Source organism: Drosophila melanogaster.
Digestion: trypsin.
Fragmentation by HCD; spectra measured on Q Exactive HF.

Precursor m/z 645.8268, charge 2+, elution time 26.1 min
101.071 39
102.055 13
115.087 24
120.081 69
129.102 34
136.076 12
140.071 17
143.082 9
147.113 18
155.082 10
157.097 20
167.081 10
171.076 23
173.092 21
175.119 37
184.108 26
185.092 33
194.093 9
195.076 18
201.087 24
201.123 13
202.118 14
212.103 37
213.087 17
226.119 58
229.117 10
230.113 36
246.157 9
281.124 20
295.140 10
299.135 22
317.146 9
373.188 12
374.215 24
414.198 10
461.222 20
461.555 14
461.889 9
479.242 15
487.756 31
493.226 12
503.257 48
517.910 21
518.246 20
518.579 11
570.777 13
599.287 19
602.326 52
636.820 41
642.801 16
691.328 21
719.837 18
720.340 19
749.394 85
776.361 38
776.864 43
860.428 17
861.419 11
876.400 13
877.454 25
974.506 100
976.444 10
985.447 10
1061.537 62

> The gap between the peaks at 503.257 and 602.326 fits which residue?
Observed 99.069, residue mass 99.068, matched to valine (V).

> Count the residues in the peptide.
Residues: 11.

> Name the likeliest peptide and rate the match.
QTSPQFVEQAR, almost certain

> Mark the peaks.
y1 = 175.12 | y2 = 246.16 | y3 = 374.22 | y4 = 503.26 | y5 = 602.33 | y6 = 749.39 | y7 = 877.45 | y8 = 974.51 | y8^2 = 487.76 | y9 = 1061.54 | b2 = 230.11 | b3 = 317.15 | b4 = 414.20 | y7-17 = 860.43 | y8-17^2 = 479.24 | b2-18 = 212.10 | b2-17 = 213.09 | b3-18 = 299.14 | a1 = 101.07 | a2 = 202.12 | parent-18^2 = 636.82 | internal-SP-28 = 157.10 | internal-SP-18 = 167.08 | internal-SP = 185.09 | internal-VE-28 = 201.12 | internal-PQ = 226.12 | internal-VE = 229.12 | internal-PQF = 373.19 | E immonium = 102.06 | F immonium = 120.08

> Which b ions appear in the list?
b2, b3 and b4.

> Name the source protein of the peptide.
Nuclear pore complex protein Nup93-1 (Nup93-1, Q9XZ06), residues 242 to 252; the same sequence is also encoded elsewhere (other genes: 1).

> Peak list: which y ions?
y1, y2, y3, y4, y5, y6, y7, y8 and y9.